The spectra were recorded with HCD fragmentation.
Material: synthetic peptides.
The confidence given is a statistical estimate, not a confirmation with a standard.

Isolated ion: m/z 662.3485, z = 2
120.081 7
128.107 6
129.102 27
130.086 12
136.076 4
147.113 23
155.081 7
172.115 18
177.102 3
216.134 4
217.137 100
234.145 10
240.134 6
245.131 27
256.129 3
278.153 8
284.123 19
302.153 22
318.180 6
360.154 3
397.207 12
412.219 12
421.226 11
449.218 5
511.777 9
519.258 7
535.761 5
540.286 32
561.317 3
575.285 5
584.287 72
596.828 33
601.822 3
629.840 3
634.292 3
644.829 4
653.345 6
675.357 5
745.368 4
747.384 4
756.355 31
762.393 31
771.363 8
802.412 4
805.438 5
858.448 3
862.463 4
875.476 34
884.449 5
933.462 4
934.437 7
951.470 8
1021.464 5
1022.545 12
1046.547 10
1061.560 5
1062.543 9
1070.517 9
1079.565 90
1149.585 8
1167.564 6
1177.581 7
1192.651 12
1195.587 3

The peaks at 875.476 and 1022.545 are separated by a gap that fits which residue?
Gap of 147.069 observed, consistent with residue mass 147.068 for phenylalanine (F).

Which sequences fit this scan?
MLGFLSRGPSMK, probability 99%

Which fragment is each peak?
mz,ion
217.137,a2
1079.565,y10
875.476,y8
596.828,y11(2+)
540.286,y10(2+)
762.393,y7
245.131,b2
129.102,y1-18
147.113,y1
302.153,b3
1192.651,y11
130.086,y1-17
1022.545,y9
421.226,a4
1046.547,b10
1062.543,y10-17
511.777,y9(2+)
1149.585,a11
278.153,y2
155.081,internal GP
1177.581,b11
120.081,imm. F
519.258,y5
318.180,internal LGF
653.345,prec-18(2+)
1061.560,y10-18
805.438,b7
449.218,b4
675.357,y6
745.368,y7-17
862.463,b8
858.448,y8-17

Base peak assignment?
m/z 217.137 is a2: the first 2 residues (ML), charge 1+, minus CO.

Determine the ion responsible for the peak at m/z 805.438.
m/z 805.438: b7, the first 7 residues (MLGFLSR), charge 1+.